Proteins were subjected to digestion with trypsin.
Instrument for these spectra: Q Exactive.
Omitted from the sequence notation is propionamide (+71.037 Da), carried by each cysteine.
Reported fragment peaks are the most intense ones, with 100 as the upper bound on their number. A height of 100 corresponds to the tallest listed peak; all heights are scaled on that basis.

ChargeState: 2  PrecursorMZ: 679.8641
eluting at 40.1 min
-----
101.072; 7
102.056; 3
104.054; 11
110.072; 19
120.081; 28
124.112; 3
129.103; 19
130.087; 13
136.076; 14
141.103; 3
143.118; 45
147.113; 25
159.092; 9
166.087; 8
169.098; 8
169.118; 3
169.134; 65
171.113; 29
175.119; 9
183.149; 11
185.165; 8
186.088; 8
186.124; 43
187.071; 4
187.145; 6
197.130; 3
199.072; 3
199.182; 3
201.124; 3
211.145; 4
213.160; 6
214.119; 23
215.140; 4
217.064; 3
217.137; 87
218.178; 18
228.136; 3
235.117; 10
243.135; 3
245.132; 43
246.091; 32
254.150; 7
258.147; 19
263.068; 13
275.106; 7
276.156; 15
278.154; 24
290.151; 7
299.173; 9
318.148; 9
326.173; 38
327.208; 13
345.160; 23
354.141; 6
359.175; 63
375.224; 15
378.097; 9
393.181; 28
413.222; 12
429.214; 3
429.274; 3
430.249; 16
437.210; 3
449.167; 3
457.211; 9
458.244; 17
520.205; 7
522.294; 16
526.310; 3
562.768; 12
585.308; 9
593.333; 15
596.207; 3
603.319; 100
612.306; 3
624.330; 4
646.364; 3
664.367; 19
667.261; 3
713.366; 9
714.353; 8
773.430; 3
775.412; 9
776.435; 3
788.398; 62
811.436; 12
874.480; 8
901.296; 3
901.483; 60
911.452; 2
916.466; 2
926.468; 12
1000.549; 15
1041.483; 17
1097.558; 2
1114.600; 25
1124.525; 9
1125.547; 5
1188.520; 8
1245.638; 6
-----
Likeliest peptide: IMNVLGQPIDMK
Assignment confidence: secure
Elemental formula: C59H103N15O17S2 | Calculated monoisotopic mass: 1357.7098 Da | Error: +2.8 ppm | Neutral mass: 1357.714 Da | Residues whose order the peaks leave open: G6-Q7, P8-I9
Annotation:
101.072	imm. Q
104.054	imm. M
129.103	y1-18
130.087	y1-17
147.113	y1
183.149	internal PI-28
185.165	internal VL-28
186.088	internal GQ
186.124	internal NV-28
211.145	internal PI
213.160	internal VL
214.119	internal NV
217.137	a2
245.132	b2
246.091	internal MN
278.154	y2
299.173	internal LGQ
326.173	internal PID
345.160	internal MNV
359.175	b3
393.181	y3
430.249	a4
457.211	internal PIDM
458.244	b4
585.308	y5-18
603.319	y5
713.366	y6-18
714.353	y6-17
788.398	y7
901.483	y8
1000.549	y9
1097.558	y10-17
1114.600	y10
1245.638	y11
Looks chimeric with: AVM[Oxidation]DDFAAFVEK (2+, m/z 679.82): b2 171.113, y2 276.156, b3 318.148, y3 375.224, y4 522.294, y5 593.333, y6 664.367, y7 811.436, y8 926.468, y10 1188.520